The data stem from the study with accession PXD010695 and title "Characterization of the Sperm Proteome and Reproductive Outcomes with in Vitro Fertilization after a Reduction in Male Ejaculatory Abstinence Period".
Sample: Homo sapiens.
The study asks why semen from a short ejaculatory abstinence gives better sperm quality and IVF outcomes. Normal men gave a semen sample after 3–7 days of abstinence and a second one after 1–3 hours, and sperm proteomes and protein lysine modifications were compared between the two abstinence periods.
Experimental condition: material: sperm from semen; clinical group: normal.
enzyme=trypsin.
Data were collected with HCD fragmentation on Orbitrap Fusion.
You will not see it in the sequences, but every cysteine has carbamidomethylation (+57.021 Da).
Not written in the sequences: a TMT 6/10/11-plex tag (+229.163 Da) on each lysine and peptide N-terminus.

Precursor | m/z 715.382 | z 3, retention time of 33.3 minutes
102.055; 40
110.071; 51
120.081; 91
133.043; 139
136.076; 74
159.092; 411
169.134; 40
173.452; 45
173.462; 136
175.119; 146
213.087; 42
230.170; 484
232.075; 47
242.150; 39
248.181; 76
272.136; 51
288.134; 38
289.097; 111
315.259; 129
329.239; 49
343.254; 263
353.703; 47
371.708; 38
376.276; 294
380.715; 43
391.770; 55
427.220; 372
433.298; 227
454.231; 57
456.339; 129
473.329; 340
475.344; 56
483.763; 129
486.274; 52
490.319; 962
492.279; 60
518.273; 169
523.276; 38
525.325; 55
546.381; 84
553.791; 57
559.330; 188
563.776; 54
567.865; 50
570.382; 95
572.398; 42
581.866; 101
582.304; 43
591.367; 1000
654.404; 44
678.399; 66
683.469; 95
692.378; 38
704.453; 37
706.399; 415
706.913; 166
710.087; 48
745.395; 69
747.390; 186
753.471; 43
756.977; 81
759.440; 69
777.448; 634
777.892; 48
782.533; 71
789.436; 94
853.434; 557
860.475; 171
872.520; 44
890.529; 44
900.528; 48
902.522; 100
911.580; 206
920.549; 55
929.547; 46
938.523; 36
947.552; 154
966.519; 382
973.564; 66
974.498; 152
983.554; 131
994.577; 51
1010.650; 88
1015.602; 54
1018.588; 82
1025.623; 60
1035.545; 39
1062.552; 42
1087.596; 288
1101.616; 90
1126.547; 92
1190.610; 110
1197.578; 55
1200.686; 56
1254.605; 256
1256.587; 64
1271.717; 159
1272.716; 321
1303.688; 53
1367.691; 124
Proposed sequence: VTEFM[Oxidation]LCAGLWTGGK (confidence 0.99)
Elemental formula: C91[13C]8H156N20[15N]2O26S2
Calculated mass: 2143.1212 Da
Explained intensity: 55%
Protein match: Kallikrein-2 (KLK2, P20151)
Position in protein: 192-206
Organism: Homo sapiens
Stretches of unproven order: T2-E3
Labelled peaks: 376.276: y1, 433.298: y2, 490.319: y3, 591.367: y4, 777.448: y5, 890.529: y6, 947.552: y7, 1018.588: y8, 329.239: b1, 559.330: b3, 706.399: b4, 853.434: b5, 966.519: b6, 1126.547: b7, 1197.578: b8, 1254.605: b9, 1367.691: b10, 759.440: y5-H2O, 380.715: y5-NH3²⁺, 872.520: y6-H2O, 929.547: y7-H2O, 789.436: b5-CH4SO, 902.522: b6-CH4SO, 1062.552: b7-CH4SO, 1190.610: b9-CH4SO, 1303.688: b10-CH4SO, 678.399: a4, 938.523: a6, 232.075: internal CA, 242.150: internal AGL, 288.134: internal WT, 289.097: internal CAG, 102.055: imm. E, 120.081: imm. F, 133.043: imm. C(cam), 159.092: imm. W, 230.170: tag ion